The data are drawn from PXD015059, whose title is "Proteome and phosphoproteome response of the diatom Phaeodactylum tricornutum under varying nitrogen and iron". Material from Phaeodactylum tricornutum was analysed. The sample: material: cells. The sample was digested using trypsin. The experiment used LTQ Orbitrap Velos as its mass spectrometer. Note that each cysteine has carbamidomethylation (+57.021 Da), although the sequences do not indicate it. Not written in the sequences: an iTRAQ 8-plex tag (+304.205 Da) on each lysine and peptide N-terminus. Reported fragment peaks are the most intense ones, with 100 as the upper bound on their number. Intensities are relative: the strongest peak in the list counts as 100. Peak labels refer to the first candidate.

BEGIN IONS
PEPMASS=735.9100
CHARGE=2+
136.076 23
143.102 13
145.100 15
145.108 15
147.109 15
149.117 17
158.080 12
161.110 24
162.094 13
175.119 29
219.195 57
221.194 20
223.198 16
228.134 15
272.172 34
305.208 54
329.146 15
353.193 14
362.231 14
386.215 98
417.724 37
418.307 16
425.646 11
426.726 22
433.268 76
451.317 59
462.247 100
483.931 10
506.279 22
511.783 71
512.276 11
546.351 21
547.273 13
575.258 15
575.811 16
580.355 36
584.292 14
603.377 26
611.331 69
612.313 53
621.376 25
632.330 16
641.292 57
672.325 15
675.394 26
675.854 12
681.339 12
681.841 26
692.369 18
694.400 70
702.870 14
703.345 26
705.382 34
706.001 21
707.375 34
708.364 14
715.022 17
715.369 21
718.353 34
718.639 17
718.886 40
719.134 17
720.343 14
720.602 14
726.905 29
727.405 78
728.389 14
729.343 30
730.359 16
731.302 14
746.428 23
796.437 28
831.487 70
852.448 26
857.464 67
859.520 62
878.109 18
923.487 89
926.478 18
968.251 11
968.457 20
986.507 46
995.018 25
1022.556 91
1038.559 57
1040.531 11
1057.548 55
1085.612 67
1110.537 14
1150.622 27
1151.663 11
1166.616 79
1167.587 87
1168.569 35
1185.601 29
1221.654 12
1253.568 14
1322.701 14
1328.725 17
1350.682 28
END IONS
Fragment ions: 175.119 = y1 +R | 386.215 = y3 +PN | 612.313 = y5 +PE | 796.437 = y7 +AL | 1038.559 = y9 +IE | 433.268 = b1 +Q | 546.351 = b2 +I | 675.394 = b3 +E | 746.428 = b4 +A | 859.520 = b5 +L | 1085.612 = b7 +PE | 707.375 = y6-H2O | 708.364 = y6-NH3 | 726.905 = parent-H2O^2 | 727.405 = parent-NH3^2
Peptide: QIEALPEPNR, 99%
Monoisotopic mass: 1469.8145 Da; Precursor error: -6.1 ppm; Matched intensity: 22%; Bond coverage: 7 of 9; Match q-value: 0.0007; Protein: Uncharacterized protein (PHATRDRAFT_9654, B7FPZ7); Taxon: Phaeodactylum tricornutum; Observed mass: 1469.805 Da